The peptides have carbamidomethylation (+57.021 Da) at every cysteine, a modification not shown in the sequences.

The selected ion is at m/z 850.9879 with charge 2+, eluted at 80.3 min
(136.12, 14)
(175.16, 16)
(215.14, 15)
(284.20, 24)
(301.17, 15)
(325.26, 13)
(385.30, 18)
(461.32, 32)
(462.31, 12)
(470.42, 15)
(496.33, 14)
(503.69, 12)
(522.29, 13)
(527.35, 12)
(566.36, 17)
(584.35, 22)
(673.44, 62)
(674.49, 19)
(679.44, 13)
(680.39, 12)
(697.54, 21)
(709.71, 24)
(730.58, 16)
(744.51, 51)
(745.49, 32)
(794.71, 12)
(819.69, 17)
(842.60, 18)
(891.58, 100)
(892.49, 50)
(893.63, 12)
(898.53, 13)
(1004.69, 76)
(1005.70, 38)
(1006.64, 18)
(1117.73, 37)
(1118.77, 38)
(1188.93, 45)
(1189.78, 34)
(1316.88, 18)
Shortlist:
1. GLLTQALLFAPDASKR (very strong, 99%)
Molecular formula: C77H129N21O22 | Precursor error: -0.5 ppm | Bond coverage: 10 of 15 | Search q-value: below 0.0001 | Protein's organism: Toxoplasma gondii
Ions assigned:
175.16	y1
284.20	b3
385.30	b4
461.32	y4
462.31	y4 iso1
496.33	b5-NH3
566.36	b6-H2O
584.35	b6
673.44	y6
674.49	y6 iso1
679.44	b7-H2O
697.54	b7
709.71	y13^2+
744.51	y7
745.49	y7 iso1
891.58	y8
892.49	y8 iso1
1004.69	y9
1005.70	y9 iso1
1117.73	y10
1188.93	y11
1189.78	y11 iso1
1316.88	y12

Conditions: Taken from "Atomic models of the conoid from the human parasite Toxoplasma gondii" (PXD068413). Sample organism: Toxoplasma gondii. Digestion enzyme: trypsin. The measurements were made on Orbitrap Eclipse. Fragments were measured at unit resolution, so match them within 0.5 m/z.